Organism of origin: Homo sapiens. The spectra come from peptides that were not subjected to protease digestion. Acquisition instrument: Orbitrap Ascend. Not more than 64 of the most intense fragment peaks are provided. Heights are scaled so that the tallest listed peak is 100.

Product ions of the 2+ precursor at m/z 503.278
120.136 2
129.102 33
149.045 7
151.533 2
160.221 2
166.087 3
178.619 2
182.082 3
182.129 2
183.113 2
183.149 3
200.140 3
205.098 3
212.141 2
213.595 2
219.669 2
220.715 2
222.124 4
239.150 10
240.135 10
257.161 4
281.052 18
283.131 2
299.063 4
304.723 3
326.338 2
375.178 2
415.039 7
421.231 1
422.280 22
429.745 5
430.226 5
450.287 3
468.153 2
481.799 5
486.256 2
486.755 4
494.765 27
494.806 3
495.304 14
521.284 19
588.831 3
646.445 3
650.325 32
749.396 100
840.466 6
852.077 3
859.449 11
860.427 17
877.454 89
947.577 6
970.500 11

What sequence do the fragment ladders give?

Precursor (2+) at m/z 503.278: neutral mass 1004.541 Da.

y ladder (C-terminus first), start = water + proton (19.018):
y1 166.087: +147.069 = F
y 521.284: +355.197 = residues left unassigned
y 650.325: +129.041 = E
y 749.396: +99.071 = V
y 877.454: +128.058 = Q
Step from the last y ion to MH+: 128.09 = K

b series, read from the N-terminus, beginning at a proton (1.007):
b2 257.161: +256.154 = a gap, perhaps K + Q
b 840.466: +583.305 = residues left unassigned
The last b ion falls 147.07 short of MH+ minus water, which corresponds to F

These singly charged ions give only part of the sequence: KQVE[gap 355.197]F.

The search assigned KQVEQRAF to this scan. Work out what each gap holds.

- QRA: calculated 355.197, observed 355.197
Calculated mass 1004.540 Da; observed 1004.541 Da.

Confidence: firm
Peak labels:
ion	m/z
y1	166.087
b2-H2O	239.150
b2-NH3	240.135
b2	257.161
y7-H2O^2+	430.226
prec-NH3^2+	494.765
y4	521.284
y5	650.325
y6	749.396
b7	840.466
y7-H2O	859.449
y7-NH3	860.427
y7	877.454